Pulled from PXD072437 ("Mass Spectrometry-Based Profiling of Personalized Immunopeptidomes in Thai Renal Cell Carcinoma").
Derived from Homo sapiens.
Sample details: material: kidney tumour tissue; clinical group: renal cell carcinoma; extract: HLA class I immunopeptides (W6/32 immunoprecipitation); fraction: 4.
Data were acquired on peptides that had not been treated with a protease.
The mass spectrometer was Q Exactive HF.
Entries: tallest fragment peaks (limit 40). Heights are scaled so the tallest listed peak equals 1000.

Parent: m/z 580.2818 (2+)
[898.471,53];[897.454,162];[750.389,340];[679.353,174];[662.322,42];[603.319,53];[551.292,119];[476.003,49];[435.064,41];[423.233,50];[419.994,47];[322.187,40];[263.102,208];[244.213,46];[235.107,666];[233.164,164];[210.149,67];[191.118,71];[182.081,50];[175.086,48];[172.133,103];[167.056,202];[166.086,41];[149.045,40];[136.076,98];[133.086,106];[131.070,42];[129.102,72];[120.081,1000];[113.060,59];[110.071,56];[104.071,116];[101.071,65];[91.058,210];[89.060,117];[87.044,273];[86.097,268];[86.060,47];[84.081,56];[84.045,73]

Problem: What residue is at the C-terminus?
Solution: Phenylalanine (F).

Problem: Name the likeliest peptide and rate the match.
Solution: DFFAQQTRF
Est. probability: 0.99

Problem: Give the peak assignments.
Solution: [(166.086, "y1"), (322.187, "y2"), (423.233, "y3"), (551.292, "y4"), (679.353, "y5"), (750.389, "y6"), (897.454, "y7"), (263.102, "b2"), (662.322, "y5-NH3"), (235.107, "a2"), (84.045, "Imm-Q-NH3"), (101.071, "Imm-Q"), (120.081, "Imm-F")]

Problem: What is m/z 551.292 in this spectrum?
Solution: m/z 551.292: y4, the last 4 residues (QTRF), charge 1+.

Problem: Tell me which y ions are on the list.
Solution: y1, y2, y3, y4, y5, y6 and y7.

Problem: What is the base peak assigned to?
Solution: Identity of m/z 120.081: Imm-F - the immonium ion of phenylalanine.